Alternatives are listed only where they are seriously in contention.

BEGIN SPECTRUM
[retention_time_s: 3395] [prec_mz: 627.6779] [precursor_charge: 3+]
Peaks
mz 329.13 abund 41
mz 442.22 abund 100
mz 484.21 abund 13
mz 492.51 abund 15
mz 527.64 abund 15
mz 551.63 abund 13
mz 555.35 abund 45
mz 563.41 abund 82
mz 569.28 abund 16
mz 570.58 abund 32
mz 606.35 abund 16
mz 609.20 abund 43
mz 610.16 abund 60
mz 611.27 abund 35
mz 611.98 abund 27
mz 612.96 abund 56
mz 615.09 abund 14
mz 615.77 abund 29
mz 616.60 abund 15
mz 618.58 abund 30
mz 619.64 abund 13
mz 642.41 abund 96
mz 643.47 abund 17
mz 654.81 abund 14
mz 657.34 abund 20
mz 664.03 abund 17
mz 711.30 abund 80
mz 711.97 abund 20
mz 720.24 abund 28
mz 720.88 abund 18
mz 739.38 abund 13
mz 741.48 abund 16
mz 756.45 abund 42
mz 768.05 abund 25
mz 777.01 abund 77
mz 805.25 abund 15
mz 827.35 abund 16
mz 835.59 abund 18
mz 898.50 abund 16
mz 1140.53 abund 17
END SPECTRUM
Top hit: GDVGTNLVAAGGQVSILPGR
Confidence: 99%
Alternative assignments: none close
Modified residues: none | Monoisotopic mass: 1880.0116 Da | Precursor error: +0.2 ppm | Backbone bonds with an ion: 9 of 19 | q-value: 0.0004 | Measured neutral mass: 1880.012 Da
Assignments:
442.22,y4
555.35,y5 +I
642.41,y6 +S
741.48,y7 +V
492.51,y10²⁺ +GGQ
527.64,y11²⁺ +A
563.41,y12²⁺ +A
612.96,y13²⁺ +V
805.25,y17²⁺
657.34,b7
756.45,b8 +V
827.35,b9 +A
898.50,b10 +A
1140.53,b13 +GGQ
570.58,b13²⁺
664.03,b15²⁺ +VS
720.24,b16²⁺ +I
739.38,b8-NH3
654.81,b15-H2O²⁺
711.30,b16-H2O²⁺
329.13,b4 or y3
768.05,b17-H2O²⁺ or y16-H2O²⁺
777.01,b17²⁺ or y16²⁺
643.47,y6 M+1

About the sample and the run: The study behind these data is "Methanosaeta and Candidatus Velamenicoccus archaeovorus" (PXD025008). Enzyme used for proteolysis: trypsin. Instrument: LTQ Orbitrap Velos (fragmentation by CID). Fragment tolerance: 0.5 m/z.